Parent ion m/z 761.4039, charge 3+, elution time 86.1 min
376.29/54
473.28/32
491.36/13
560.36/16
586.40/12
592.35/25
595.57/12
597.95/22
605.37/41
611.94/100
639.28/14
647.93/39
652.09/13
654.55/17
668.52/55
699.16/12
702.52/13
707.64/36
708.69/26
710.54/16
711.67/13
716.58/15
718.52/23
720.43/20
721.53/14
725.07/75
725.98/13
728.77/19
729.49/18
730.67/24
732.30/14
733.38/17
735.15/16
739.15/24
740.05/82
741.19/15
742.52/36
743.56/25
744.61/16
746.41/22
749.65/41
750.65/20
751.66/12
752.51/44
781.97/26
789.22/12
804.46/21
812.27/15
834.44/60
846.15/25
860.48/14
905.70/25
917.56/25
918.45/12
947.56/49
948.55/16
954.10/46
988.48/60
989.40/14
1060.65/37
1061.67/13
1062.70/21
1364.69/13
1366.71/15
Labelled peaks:
- 376.29: y1 +K[TMT6plex]
- 491.36: y2 +D
- 592.35: y3 +T
- 720.43: y4 +Q
- 834.44: y5 +N
- 947.56: y6 +L
- 1060.65: y7 +L
- 647.93: y9++ +PH
- 905.70: y13++
- 473.28: b2 +[TMT6plex]-QD
- 746.41: b4 +C[Carbamidomethyl]I
- 860.48: b5 +N
- 988.48: b6 +Q
- 611.94: b8++ +PH
- 668.52: b9++ +L
- 725.07: b10++ +L
- 781.97: b11++ +N
- 846.15: b12++ +Q
- 954.10: b14++ +TD
- 605.37: a3
- 948.55: y6 13C
- 989.40: b6 13C
- 1061.67: y7 13C
Assignment: [TMT6plex]-QDC[Carbamidomethyl]INQPHLLNQTDK[TMT6plex] - 99%
Modifications: a TMT 6/10/11-plex tag on the N-terminus, carbamidomethylation on C3 and a TMT 6/10/11-plex tag on K15
Molecular formula: C91[13C]8H162N26[15N]2O31S
Theoretical neutral mass: 2281.1891 Da
Error: +0.4 ppm
Cleavages seen: 11 of 14
Neutral mass: 2281.190 Da
Order not fixed by the main ion series: Q1-D2, C3-I4, P7-H8

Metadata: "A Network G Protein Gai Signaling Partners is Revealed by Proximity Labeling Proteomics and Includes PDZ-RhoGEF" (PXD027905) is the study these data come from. The material is from Homo sapiens. Protease used: trypsin. Fragmentation by CID; spectra measured on Orbitrap Fusion. MS2 resolution: low (0.5 m/z tolerance).